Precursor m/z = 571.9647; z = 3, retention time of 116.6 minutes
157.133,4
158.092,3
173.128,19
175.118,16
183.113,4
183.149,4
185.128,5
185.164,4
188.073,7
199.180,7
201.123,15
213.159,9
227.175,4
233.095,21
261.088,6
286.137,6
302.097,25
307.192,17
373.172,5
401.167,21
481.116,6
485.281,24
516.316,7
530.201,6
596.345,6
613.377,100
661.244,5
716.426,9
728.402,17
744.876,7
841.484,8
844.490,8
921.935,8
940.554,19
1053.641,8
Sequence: MEDDAVIVLDPVNRK, probability 0.99
Modified residues: none
Monoisotopic mass: 1712.8767 Da
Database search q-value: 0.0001
From protein: Aspartate-semialdehyde dehydrogenase (asd, Q51344)
Taxon: Pseudomonas aeruginosa
Marked peaks: 516.316 -> y4, 613.377 -> y5, 307.192 -> y5²⁺, 728.402 -> y6, 841.484 -> y7, 940.554 -> y8, 1053.641 -> y9, 261.088 -> b2, 661.244 -> b6, 596.345 -> y5-NH3, 233.095 -> a2, 185.164 -> VI-CO internal, 213.159 -> VI internal, 286.137 -> DAV internal, 302.097 -> DDA internal, 401.167 -> DDAV internal

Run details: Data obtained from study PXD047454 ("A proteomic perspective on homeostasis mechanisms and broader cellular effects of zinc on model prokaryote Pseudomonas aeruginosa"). Taxonomy: Pseudomonas aeruginosa PAO1. Protease for the digest: trypsin. Source instrument: Q Exactive.